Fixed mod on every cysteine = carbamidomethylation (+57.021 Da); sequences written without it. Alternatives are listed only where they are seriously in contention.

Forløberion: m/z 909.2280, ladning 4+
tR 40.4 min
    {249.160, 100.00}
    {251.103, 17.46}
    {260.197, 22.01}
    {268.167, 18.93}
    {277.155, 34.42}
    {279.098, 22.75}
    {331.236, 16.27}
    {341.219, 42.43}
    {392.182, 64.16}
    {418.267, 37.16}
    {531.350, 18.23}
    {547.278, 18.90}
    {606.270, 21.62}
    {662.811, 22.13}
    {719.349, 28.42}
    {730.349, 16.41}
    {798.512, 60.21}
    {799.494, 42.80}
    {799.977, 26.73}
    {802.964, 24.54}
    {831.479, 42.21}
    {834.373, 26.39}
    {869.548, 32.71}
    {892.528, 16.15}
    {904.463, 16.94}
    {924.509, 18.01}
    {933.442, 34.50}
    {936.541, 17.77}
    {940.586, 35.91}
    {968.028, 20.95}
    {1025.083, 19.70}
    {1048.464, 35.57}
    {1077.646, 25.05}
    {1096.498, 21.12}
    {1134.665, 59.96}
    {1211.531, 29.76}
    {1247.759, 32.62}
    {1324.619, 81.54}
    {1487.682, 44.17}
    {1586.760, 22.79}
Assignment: LYDVDGNRYLDYVLSWGPM[Oxidation]ILGHAAPAVISAIK
Match probability: 99%
Lower-ranked matches: n/a
Calculated monoisotopic mass: 3632.8701 Da | Bond coverage: 22 of 32 | Protein match: Glutamate-1-semialdehyde 2,1-aminomutase (hemL, A0A0K2GJ57) | Protein positions: 46-78 | Organism: Nitrospira moscoviensis | Neutral mass: 3632.883 Da | Stretches of unproven order: L1-Y2, V4-D5, G6-R8, L10-D11, P18-I20, P26-V28, I32-K33
Fragment annotation: 260.197 = y2, 331.236 = y3, 418.267 = y4, 531.350 = y5, 798.512 = y8, 869.548 = y9, 940.586 = y10, 1077.646 = y11, 1134.665 = y12, 1247.759 = y13, 802.964 = y16^2+, 831.479 = y17^2+, 924.509 = y18^2+, 968.028 = y19^2+, 277.155 = b2, 392.182 = b3, 606.270 = b5, 933.442 = b8, 1096.498 = b9, 1324.619 = b11, 662.811 = b11^2+, 1487.682 = b12, 1586.760 = b13, 249.160 = a2, 251.103 = int. YD-CO, 268.167 = int. PAV, 279.098 = int. YD

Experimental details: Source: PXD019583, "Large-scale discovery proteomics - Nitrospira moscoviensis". The biological source of the sample is Nitrospira moscoviensis. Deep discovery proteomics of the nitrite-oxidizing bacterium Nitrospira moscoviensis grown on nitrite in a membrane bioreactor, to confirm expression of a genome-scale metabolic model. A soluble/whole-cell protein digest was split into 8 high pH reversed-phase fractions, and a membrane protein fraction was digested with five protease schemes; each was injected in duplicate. Conditions of this sample: strain: M-1; genome: NZ_CP011801.1; material: cells; medium: NOB mineral salts medium with nitrite; setting: membrane bioreactor, steady state; extract: membrane protein fraction (DDM solubilised). Digested with trypsin. The instrument was Q Exactive.